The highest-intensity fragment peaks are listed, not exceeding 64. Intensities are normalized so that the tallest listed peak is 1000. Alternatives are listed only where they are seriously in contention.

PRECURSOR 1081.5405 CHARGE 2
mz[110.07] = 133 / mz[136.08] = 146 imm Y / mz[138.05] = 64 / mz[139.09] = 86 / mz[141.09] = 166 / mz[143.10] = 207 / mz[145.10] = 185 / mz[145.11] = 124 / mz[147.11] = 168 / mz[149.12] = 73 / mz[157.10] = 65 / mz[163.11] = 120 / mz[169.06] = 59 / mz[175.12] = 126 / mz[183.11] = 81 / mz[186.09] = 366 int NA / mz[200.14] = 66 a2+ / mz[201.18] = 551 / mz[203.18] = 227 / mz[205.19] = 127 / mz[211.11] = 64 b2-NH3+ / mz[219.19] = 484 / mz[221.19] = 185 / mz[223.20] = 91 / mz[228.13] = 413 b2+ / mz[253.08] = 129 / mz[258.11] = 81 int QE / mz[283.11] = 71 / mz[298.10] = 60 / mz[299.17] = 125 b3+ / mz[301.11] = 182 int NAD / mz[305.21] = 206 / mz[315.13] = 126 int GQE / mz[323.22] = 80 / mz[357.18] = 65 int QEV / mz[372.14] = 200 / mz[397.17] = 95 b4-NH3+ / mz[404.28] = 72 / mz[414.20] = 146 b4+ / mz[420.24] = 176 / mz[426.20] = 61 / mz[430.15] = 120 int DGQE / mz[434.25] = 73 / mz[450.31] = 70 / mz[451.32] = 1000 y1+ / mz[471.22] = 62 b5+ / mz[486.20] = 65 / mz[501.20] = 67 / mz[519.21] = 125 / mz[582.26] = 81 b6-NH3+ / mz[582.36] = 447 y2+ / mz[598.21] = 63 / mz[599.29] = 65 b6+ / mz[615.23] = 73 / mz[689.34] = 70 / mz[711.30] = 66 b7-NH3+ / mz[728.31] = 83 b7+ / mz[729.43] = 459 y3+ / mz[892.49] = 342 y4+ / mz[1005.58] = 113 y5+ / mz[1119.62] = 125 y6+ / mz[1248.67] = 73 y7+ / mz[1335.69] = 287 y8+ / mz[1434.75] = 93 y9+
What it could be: {"INADGQEVSENLYFMK[+304.2054]": "very strong"}
PTMs: an iTRAQ 8-plex tag on K16 | Matched intensity: 52% | Bond coverage: 14 of 15 | Protein match: Ubiquitin carboxyl-terminal hydrolase (C7M84_021681, A0A3R7LP93) | Order not shown by the fragments: I1-N2

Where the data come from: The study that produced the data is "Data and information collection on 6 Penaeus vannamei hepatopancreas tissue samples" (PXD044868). The specimen is from Penaeus vannamei. Digest: trypsin. MS/MS acquired on Q Exactive HF.